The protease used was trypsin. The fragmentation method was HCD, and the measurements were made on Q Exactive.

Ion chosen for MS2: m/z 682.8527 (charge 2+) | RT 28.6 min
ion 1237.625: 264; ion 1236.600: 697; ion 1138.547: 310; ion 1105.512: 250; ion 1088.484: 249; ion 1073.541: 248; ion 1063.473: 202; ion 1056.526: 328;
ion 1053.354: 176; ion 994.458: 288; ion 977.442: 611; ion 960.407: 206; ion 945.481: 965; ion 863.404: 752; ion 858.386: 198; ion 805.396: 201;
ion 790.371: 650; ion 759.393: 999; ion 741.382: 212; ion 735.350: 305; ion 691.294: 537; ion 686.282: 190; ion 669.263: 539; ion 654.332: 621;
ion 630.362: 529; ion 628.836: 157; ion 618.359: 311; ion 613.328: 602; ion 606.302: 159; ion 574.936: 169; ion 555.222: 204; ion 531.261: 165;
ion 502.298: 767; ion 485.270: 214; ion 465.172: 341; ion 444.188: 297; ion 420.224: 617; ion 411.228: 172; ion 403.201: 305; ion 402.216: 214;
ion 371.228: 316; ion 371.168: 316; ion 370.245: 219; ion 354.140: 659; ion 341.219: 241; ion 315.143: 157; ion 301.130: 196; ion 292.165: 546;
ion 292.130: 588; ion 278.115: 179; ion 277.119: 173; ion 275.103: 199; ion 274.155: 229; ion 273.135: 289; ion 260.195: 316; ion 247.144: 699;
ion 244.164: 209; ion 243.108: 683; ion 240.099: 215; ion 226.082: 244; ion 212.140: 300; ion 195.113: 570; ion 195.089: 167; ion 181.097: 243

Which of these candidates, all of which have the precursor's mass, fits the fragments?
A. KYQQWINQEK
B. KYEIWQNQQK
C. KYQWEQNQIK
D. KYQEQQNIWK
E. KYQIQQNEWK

C, namely KYQWEQNQIK. Matched b and y ions: 5 for A, 3 for B, 14 for C, 7 for D and 5 for E.

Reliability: very strong, 99%
Matched peaks: 243.108 (internal QN), 260.195 (y2), 274.155 (b2-18), 292.130 (internal YQ), 292.165 (b2), 315.143 (internal QW), 370.245 (y3-18), 371.168 (internal QNQ), 371.228 (y3-17), 402.216 (b3-18), 403.201 (b3-17), 420.224 (b3), 444.188 (internal QWE), 485.270 (y4-17), 502.298 (y4), 606.302 (b4), 613.328 (y5-17), 630.362 (y5), 735.350 (b5), 741.382 (y6-18), 759.393 (y6), 863.404 (b6), 945.481 (y7), 960.407 (b7-17), 977.442 (b7), 1056.526 (y8-17), 1073.541 (y8), 1088.484 (b8-17), 1105.512 (b8), 1236.600 (y9)